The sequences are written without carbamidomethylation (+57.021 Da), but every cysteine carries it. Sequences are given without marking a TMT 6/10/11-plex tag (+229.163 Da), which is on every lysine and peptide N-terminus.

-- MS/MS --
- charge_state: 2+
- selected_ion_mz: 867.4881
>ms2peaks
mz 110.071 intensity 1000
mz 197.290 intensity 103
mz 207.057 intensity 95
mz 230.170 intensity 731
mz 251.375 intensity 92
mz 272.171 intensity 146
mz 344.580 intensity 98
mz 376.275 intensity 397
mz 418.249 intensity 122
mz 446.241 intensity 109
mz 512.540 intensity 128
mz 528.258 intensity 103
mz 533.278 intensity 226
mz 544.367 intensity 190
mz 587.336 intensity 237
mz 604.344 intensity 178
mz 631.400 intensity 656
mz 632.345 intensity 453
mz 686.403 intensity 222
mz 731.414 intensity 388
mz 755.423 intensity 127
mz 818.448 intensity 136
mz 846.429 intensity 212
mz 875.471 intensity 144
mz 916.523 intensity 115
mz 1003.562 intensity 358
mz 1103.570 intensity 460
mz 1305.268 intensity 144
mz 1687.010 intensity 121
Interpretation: SESVVSGLDSPAK, probability 99%
Mods: only the fixed ones
Chemical formula: C69[13C]8H130N16[15N]2O26
Mass error: +0.2 ppm
Intensity explained: 60%
Bonds covered: 9 of 12
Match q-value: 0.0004
From protein: Citron Rho-interacting kinase (CIT, O14578)
Position in protein: 431-443
Taxon: Homo sapiens
Measured neutral mass: 1732.962 Da
Order not fixed by the main ion series: S1-E2, L8-D9, P11-A12
Identified fragments: {"230.17": "cleaved tag", "376.28": "y1", "418.25": "a2", "446.24": "b2", "533.28": "b3", "544.37": "y3", "631.40": "y4", "632.35": "b4", "731.41": "b5", "818.45": "b6", "875.47": "b7", "916.52": "y7", "1003.56": "y8", "1103.57": "b9"}

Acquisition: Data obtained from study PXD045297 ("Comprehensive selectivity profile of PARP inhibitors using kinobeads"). Sample: Homo sapiens. The sample: material: lysate mix of HEK293, K-562, HepG2 cells and placenta; method: kinobeads pull-down, TMT labelled. Enzymatic digestion was performed using trypsin.